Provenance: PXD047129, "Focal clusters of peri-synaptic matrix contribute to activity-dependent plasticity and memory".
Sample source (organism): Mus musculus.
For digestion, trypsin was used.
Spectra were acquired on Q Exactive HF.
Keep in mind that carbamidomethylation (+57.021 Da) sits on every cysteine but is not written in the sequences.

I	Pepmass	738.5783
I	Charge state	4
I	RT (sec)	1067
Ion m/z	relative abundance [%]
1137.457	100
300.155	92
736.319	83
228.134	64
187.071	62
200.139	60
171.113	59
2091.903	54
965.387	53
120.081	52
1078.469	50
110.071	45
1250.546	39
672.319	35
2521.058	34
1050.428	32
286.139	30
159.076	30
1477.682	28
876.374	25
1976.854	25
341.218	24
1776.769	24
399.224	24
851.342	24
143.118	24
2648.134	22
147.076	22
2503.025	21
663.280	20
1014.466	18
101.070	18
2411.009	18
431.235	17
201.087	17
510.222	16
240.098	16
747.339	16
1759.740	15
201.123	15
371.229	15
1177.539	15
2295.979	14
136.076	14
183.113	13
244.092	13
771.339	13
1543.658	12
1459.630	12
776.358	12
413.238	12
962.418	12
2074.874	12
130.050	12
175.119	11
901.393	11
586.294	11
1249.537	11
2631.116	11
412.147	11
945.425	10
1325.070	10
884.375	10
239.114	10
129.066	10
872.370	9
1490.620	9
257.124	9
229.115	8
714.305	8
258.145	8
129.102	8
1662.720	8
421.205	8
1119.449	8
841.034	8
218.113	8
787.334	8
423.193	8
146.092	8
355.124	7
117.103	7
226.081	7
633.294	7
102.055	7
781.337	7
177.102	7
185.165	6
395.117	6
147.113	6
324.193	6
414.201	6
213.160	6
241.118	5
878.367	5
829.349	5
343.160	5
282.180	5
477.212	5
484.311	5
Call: DAVQQDGFNSLNTAHTTENHGTGNHSAQ (confidence 90%)
Molecular formula: C119H179N41O48; Theoretical neutral mass: 2950.2826 Da; Bonds covered: 12 of 27; Source protein: Serine/threonine-protein phosphatase 2B catalytic subunit beta isoform (Ppp3cb, P48453); Species: Mus musculus; Measured neutral mass: 2950.284 Da
Peaks accounted for:
ion	m/z
imm(Q)	101.070
imm(E)	102.055
imm(H)	110.071
imm(F)	120.081
y1-18	129.066
y1-17	130.050
y1	147.076
a2	159.076
b2	187.071
y2-17	201.087
y2	218.113
a3	258.145
b3	286.139
b4	414.201
b7	714.305
y8	771.339
y15^2	781.337
y18^2	945.425
y25-17^2	1325.070
y14	1490.620
y15-18	1543.658
y16	1662.720
y17-17	1759.740
y17	1776.769
y24-17	2521.058
y25-18	2648.134